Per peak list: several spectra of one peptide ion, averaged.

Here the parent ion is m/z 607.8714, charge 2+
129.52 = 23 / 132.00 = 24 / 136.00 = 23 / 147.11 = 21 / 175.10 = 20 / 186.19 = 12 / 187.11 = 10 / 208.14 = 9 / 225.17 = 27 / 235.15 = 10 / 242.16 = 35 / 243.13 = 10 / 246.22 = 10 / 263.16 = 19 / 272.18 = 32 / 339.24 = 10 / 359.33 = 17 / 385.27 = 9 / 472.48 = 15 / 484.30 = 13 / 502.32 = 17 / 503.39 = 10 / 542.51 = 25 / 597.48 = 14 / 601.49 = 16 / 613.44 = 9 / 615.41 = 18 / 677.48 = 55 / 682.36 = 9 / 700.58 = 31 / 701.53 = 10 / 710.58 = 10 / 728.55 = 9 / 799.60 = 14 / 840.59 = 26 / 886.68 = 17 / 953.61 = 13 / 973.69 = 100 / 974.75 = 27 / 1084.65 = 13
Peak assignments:
y1: 147.11
y2: 246.22
y3: 359.33
y4: 472.48
y5: 601.49
y6: 700.58
y7: 799.60
y8: 886.68
y9: 973.69
b2: 242.16
b2-NH3: 225.17
b6-NH3: 597.48
y6 isotope: 701.53
y9 isotope: 974.75
Ranked matches:
1. IQSSVVEILVK (near certain, 99%)
Modifications: none; Molecular formula: C55H99N13O17; Calculated mass: 1213.7282 Da; Matched intensity: 45%; Backbone bonds with an ion: 9 of 10; Order not fixed by the main ion series: I1-Q2

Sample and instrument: The sample originates from Zea mays. The fragments were produced by HCD. Fragments were measured at unit resolution, so match them within 0.5 m/z.